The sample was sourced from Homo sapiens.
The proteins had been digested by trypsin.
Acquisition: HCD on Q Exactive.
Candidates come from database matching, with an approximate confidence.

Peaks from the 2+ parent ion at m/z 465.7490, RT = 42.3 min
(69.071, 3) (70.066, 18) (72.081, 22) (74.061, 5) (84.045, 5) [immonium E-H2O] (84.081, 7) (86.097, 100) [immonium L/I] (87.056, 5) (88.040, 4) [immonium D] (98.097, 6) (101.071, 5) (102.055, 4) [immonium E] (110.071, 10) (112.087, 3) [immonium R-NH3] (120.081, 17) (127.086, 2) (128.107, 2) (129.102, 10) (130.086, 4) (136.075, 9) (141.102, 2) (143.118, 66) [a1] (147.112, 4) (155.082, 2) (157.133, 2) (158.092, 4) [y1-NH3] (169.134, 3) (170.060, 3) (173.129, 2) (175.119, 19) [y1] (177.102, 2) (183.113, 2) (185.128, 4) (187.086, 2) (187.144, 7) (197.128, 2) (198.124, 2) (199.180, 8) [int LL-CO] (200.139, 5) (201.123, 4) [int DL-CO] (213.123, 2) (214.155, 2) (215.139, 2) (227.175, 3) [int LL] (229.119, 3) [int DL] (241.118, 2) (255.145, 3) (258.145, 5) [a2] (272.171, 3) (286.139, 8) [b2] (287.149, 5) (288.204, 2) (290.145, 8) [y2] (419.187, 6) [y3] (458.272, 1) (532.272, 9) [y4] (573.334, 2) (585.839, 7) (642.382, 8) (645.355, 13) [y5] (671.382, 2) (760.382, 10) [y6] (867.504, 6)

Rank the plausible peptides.
(+57.02)-LDLLEDR
Estimated probability: 90%

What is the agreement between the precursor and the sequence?
With a calculated m/z of 465.7482, the error comes to +1.8 ppm.

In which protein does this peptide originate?
Neutral alpha-glucosidase AB (GANAB, Q14697), residues 158 to 164.

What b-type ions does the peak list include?
b2.